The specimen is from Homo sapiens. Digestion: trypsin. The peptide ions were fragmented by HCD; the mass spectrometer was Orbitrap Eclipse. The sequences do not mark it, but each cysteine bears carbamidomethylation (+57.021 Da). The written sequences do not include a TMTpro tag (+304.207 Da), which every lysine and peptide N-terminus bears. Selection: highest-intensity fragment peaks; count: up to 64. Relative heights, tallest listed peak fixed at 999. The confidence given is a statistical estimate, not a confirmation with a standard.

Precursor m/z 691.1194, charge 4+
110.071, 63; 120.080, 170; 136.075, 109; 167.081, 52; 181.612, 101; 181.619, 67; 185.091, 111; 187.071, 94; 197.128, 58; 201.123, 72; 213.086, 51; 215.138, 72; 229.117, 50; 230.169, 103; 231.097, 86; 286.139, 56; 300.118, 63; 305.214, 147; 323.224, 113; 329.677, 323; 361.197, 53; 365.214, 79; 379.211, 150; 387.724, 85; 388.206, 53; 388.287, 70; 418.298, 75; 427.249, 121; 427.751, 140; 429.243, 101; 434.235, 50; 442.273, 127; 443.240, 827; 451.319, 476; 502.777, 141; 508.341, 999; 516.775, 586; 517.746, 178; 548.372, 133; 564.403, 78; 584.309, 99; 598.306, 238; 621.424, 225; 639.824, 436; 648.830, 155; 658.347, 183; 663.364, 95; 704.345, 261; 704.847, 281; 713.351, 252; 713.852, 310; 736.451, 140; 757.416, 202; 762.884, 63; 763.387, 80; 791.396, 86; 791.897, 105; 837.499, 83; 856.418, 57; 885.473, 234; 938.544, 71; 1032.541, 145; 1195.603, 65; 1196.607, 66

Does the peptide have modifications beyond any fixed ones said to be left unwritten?
Nope.

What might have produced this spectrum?
HTDVQFYTEVGEITTDLGK (prob. 99%)

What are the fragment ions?
Imm-H	110.071
Imm-F	120.080
Imm-Y	136.075
int(GE)	187.071
int(IT-H2O)	197.128
int(EV-CO)	201.123
int(TE-H2O)	213.086
int(IT)	215.138
int(EV)	229.117
int(TE)	231.097
int(EVG)	286.139
whole tag	305.214
b(3)²⁺	329.677
b(4)²⁺	379.211
b(5)-H2O²⁺	434.235
b(1)	442.273
b(5)²⁺	443.240
y(1)	451.319
y(2)	508.341
b(6)²⁺	516.775
b(7)²⁺	598.306
y(3)	621.424
b(8)-H2O²⁺	639.824
b(8)²⁺	648.830
b(3)	658.347
b(9)-H2O²⁺	704.345
b(9)-H2O²⁺ isotope	704.847
b(9)²⁺	713.351
b(9)²⁺ isotope	713.852
y(4)	736.451
b(4)	757.416
b(10)²⁺	762.884
b(10)²⁺ isotope	763.387
b(11)²⁺	791.396
b(11)²⁺ isotope	791.897
y(5)	837.499
b(5)	885.473
y(6)	938.544
b(6)	1032.541
b(7)	1195.603
b(7) isotope	1196.607

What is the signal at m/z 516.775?
The ion b(6)²⁺ gives the peak at m/z 516.775; it corresponds to the first 6 residues (HTDVQF), charge 2+.